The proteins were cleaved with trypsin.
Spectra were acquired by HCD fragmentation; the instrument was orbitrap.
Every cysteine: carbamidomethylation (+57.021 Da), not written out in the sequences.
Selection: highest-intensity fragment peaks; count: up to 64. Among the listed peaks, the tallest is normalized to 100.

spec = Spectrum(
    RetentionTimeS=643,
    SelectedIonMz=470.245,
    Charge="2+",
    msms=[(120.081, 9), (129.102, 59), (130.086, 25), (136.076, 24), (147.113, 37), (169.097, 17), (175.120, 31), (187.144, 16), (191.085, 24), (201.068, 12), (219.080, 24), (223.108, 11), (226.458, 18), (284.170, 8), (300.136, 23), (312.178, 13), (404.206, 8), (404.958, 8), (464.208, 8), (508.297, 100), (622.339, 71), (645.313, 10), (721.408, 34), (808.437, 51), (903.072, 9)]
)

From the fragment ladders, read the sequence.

A neutral mass of 938.475 Da follows from the precursor at m/z 470.245 with charge 2+.

y series, reading in from the C-terminus, initial value water plus a proton (19.018):
y1 175.120: +156.102 = R
y2 312.178: +137.058 = H
y4 508.297: +196.119 = a mass that would fit P + V
y5 622.339: +114.042 = N
y6 721.408: +99.069 = V
y7 808.437: +87.029 = S
Between the last y ion and the whole peptide (MH+): 131.05 = M

From these steps alone: MSVN[gap 196.119]HR.

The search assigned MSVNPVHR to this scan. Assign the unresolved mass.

The gap of 196.119 is PV, calculated 196.121.
The peptide's calculated mass is 938.476 Da.

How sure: very strong, 99%
Labelled peaks: 508.297 (y4+), 622.339 (y5+), 808.437 (y7+), 721.408 (y6+), 175.120 (y1+), 191.085 (a2+), 219.080 (b2+), 300.136 (b3-H2O+), 312.178 (y2+), 201.068 (b2-H2O+)